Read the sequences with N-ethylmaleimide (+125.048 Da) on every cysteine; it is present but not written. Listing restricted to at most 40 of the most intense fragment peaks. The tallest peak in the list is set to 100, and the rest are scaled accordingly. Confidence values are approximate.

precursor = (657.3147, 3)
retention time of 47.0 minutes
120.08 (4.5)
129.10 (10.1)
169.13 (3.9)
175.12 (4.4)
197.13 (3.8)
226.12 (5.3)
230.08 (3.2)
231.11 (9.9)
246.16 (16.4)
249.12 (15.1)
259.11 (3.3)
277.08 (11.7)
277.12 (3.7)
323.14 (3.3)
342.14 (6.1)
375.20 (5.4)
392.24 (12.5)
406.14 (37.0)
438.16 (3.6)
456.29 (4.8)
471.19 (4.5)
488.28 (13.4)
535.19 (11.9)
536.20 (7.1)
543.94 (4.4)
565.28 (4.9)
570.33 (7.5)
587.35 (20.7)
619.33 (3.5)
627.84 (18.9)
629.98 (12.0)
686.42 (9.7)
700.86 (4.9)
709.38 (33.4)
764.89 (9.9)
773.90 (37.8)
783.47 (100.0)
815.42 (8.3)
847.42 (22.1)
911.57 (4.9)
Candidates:
  EFM[Oxidation]EYDNNKPVVLEAR (confidence 99%)
Elemental formula: C86H132N22O29S
Theoretical neutral mass: 1968.9251 Da
Precursor error: -1.4 ppm
Explained intensity: 87%
Bond coverage: 13 of 15
Neutral mass: 1968.922 Da
Marked peaks:
y7	783.47
y13²⁺	773.90
b3-H2O	406.14
y12²⁺	709.38
y14²⁺	847.42
y5	587.35
y11²⁺	627.84
y2	246.16
a2	249.12
y4	488.28
y7²⁺	392.24
b4-H2O	535.19
int M[Oxidation]E	277.08
y13-H2O²⁺	764.89
y6	686.42
y14-CH4SO²⁺	815.42
y10²⁺	570.33
y3	375.20
y8	911.57
y14³⁺	565.28
y12-NH3²⁺	700.86
y8²⁺	456.29
Imm-F	120.08
y1	175.12
int PV-CO	169.13
int PV	197.13
b2	277.12
y11-NH3²⁺	619.33
b2-H2O	259.11
int DN	230.08

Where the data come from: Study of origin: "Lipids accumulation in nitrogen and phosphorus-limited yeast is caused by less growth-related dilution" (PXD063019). Species listed for the study: Yarrowia lipolytica and Rhodotorula toruloides. Conditions of this sample: strain: IFO0880; material: cells; method: label-free data-dependent acquisition, Orbitrap Fusion Lumos. The digest was prepared with trypsin. Dissociation method: HCD.